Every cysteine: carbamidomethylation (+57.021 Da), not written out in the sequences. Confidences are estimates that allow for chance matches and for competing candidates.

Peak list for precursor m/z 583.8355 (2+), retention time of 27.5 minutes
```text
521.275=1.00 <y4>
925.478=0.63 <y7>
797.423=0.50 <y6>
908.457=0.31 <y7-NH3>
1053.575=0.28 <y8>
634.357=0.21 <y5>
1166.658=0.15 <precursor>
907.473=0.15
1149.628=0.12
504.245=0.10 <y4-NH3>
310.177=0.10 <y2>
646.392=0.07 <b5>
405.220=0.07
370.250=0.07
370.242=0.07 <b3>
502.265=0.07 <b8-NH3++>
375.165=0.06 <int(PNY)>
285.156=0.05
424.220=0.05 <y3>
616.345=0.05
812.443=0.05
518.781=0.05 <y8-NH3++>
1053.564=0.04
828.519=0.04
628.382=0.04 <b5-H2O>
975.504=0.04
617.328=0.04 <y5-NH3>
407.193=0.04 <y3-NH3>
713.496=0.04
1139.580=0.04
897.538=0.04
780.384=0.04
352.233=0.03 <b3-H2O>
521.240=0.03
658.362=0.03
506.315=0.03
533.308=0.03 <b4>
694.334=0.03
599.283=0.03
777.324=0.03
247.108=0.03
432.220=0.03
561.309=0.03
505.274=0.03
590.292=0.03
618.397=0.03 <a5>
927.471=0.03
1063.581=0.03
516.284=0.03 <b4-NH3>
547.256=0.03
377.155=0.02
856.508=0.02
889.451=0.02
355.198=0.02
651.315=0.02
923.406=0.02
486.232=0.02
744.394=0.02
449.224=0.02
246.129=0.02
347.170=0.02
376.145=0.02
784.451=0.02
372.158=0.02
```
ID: LKQYLPNYK
Probability correct: 99%
Other contenders: none
Formula: C56H87N13O14 | Intensity explained: 71% | Cleavages seen: 7 of 8 | Measured neutral mass: 1165.656 Da

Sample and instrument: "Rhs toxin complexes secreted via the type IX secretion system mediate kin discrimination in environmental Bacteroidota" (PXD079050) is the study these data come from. Sample: Chryseobacterium nematophagum. Sample conditions: material: culture supernatant (secreted proteins); time: overnight culture; extract: TCA precipitation. Cleavage enzyme: trypsin. MS used: timsTOF HT.